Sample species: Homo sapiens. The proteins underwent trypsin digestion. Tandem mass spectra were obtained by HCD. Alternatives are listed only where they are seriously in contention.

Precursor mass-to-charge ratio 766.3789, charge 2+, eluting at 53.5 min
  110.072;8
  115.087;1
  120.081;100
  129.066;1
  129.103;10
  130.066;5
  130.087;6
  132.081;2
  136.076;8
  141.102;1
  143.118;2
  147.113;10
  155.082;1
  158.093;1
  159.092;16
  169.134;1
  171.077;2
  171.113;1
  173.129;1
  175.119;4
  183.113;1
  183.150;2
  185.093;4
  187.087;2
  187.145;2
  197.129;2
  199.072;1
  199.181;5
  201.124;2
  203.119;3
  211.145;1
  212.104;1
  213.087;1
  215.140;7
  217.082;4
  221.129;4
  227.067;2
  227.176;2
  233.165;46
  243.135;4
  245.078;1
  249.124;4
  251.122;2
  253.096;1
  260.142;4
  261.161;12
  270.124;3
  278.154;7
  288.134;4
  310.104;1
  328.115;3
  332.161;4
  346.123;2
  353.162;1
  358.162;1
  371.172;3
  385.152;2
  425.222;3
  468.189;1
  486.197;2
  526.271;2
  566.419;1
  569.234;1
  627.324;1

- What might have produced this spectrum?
  #1 FLLEDTWTTFMK [99%]

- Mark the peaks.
  - 120.081: imm(F)
- 129.103: y(1)-H2O
- 130.087: y(1)-NH3
- 147.113: y(1)
- 159.092: imm(W)
- 199.072: int(DT-H2O)
- 199.181: int(LL-CO)
- 215.140: int(LE-CO)
- 217.082: int(DT)
- 221.129: int(TF-CO)
- 227.067: int(ED-H2O)
- 227.176: int(LL)
- 233.165: a(2)
- 243.135: int(LE)
- 245.078: int(ED)
- 249.124: int(TF)
- 260.142: y(2)-H2O
- 261.161: b(2)
- 270.124: int(TW-H2O)
- 278.154: y(2)
- 288.134: int(TW)
- 328.115: int(EDT-H2O)
- 346.123: int(EDT)
- 358.162: int(LED)
- 425.222: y(3)
- 526.271: y(4)
- 627.324: y(5)